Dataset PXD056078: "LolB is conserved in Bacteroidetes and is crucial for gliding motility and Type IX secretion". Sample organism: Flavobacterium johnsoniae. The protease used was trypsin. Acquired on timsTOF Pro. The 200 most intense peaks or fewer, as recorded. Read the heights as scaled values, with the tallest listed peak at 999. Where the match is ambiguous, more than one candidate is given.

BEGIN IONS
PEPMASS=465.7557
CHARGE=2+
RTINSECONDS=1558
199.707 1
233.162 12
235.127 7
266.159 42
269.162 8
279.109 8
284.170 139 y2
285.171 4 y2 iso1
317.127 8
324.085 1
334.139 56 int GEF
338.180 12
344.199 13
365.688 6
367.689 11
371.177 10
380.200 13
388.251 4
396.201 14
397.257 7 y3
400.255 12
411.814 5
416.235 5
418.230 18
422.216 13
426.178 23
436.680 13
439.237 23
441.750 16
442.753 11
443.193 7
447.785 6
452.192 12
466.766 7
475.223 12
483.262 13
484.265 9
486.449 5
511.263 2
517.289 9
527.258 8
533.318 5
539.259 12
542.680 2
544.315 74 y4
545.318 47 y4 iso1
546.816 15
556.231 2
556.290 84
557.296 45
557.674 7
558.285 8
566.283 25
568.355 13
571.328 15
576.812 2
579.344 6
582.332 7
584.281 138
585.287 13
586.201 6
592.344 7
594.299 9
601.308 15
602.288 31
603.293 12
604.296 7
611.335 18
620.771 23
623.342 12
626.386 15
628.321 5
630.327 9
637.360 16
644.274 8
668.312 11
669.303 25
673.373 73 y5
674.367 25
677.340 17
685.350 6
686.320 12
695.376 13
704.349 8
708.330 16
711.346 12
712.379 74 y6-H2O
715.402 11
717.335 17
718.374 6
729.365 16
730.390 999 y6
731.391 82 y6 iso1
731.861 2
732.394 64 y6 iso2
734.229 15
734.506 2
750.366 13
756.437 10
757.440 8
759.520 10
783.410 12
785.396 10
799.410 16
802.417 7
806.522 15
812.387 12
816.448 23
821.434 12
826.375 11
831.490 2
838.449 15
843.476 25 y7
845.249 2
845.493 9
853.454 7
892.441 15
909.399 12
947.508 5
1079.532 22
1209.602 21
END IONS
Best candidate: SIGEFLHK - 99%
Chemical formula: C43H67N11O12
Theoretical neutral mass: 929.4971 Da
Intensity explained: 53%
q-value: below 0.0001
Measured neutral mass: 929.497 Da